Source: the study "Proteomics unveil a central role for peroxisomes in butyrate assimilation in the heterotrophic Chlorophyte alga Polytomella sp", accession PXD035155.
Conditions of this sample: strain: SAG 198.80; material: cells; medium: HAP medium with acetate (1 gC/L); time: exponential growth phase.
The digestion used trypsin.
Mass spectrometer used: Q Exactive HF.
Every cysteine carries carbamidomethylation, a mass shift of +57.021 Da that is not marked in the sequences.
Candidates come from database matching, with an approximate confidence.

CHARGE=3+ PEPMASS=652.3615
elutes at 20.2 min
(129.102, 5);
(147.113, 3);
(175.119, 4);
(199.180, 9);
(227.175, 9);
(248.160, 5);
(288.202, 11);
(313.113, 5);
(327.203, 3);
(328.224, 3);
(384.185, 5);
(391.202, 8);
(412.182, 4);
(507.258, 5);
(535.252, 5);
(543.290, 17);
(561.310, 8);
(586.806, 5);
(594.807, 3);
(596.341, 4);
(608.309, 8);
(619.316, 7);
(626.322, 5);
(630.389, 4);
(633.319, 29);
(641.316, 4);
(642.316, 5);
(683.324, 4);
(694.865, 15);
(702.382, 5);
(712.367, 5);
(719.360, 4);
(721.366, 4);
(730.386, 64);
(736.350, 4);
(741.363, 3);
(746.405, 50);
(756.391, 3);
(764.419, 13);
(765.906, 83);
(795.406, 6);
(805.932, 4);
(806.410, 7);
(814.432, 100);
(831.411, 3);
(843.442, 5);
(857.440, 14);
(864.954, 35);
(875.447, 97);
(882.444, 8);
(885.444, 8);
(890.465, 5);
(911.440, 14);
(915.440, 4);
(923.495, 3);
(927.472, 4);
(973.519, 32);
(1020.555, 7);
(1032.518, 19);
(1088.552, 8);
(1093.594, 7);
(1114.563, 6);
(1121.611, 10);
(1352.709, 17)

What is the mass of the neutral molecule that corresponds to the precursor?
1954.063 Da, found by subtracting 1.00728 from the m/z and multiplying the difference by 3.

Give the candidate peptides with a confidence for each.
1) LLTPAASLRPGAAQTCVTK: 99%

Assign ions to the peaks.
129.102: y1-H2O, 147.113: y1, 199.180: a2, 227.175: b2, 248.160: y2, 328.224: b3, 507.258: y4, 543.290: y16^3, 594.807: y11^2, 608.309: y5, 694.865: y13^2, 730.386: y14^2, 765.906: y15^2, 814.432: y16^2, 864.954: y17^2, 1032.518: y10